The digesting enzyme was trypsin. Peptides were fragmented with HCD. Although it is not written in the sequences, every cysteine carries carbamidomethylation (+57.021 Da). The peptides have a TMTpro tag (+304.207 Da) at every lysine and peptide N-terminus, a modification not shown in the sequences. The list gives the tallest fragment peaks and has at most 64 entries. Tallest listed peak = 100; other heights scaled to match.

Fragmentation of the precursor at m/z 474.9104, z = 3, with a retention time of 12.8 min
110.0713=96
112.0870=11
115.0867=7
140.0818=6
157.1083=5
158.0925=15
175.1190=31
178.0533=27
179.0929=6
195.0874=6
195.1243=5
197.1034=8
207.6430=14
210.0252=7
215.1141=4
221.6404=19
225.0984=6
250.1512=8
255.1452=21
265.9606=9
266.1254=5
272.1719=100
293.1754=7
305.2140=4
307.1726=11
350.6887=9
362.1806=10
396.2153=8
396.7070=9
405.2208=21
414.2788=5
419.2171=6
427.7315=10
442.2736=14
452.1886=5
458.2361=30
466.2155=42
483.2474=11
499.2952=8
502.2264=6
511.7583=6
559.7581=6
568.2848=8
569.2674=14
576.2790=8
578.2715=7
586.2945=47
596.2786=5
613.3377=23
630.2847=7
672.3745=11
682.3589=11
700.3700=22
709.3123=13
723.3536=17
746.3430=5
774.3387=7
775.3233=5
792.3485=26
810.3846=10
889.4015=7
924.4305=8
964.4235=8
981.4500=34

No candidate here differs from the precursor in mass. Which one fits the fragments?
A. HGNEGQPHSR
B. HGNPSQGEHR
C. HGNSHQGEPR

Answer: C
Series b and y, matched ions: 10 for A, 10 for B and 21 for C.

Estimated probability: 99%
Explained peaks:
m/z 110.0713: Imm-H
m/z 112.0870: Imm-R-NH3
m/z 157.1083: y1-H2O+
m/z 158.0925: y1-NH3+
m/z 175.1190: y1+
m/z 197.1034: int SH-CO
m/z 221.6404: b1++
m/z 225.0984: int SH
m/z 250.1512: b2++
m/z 255.1452: y2-NH3+
m/z 266.1254: int HQ
m/z 272.1719: y2+
m/z 305.2140: tag ion
m/z 307.1726: b3++
m/z 350.6887: b4++
m/z 362.1806: y6++
m/z 414.2788: a1+
m/z 419.2171: b5++
m/z 442.2736: b1+
m/z 452.1886: int HQGE
m/z 458.2361: y4+
m/z 483.2474: b6++
m/z 499.2952: b2+
m/z 511.7583: b7++
m/z 568.2848: y5-H2O+
m/z 569.2674: y5-NH3+
m/z 576.2790: b8++
m/z 586.2945: y5+
m/z 613.3377: b3+
m/z 672.3745: a4+
m/z 682.3589: b4-H2O+
m/z 700.3700: b4+
m/z 723.3536: y6+
m/z 810.3846: y7+
m/z 924.4305: y8+
m/z 964.4235: y9-NH3+
m/z 981.4500: y9+